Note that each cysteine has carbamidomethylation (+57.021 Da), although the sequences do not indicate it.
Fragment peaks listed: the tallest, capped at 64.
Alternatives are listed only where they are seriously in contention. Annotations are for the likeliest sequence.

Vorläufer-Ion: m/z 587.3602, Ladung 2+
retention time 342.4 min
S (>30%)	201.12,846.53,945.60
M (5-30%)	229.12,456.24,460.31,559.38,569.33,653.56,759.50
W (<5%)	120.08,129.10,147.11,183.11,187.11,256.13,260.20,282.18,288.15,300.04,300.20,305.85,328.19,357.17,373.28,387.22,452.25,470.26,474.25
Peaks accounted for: y1 +K 147.11 | y2 +L 260.20 | y3 +I 373.28 | y4 +S 460.31 | y5 +V 559.38 | y7 +SL 759.50 | y8 +S 846.53 | y9 +V 945.60 | b2 +DL 229.12 | b3 +V 328.19 | y1-H2O 129.10 | a2 201.12 | a3 300.20 | int VS 187.11 | int SSL 288.15 | int LVSS 387.22
Proposed peptide: DLVSSLVSILK
Match confidence: 99%
Molecular formula: C53H96N12O17
Monoisotopic mass: 1172.7016 Da
Explained intensity: 86%
Backbone bonds with an ion: 8 of 10
Neutral mass: 1172.706 Da
Order not fixed by the main ion series: D1-L2, S5-L6

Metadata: The study's record names Homo sapiens and Toxoplasma gondii RH. Sample details: strain: RH AP2XII-1 mAID / AP2XI-2 mAID; material: infected human foreskin fibroblast cells; genotype: AP2XII-1 and AP2XI-2 conditional double knockdown (auxin-inducible degron); treatment: indole-3-acetic acid (AP2 depletion); time: 48 h; medium: DMEM with 10% fetal bovine serum. The peptides come from proteins digested with trypsin. Mass spectrometer: Q Exactive HF.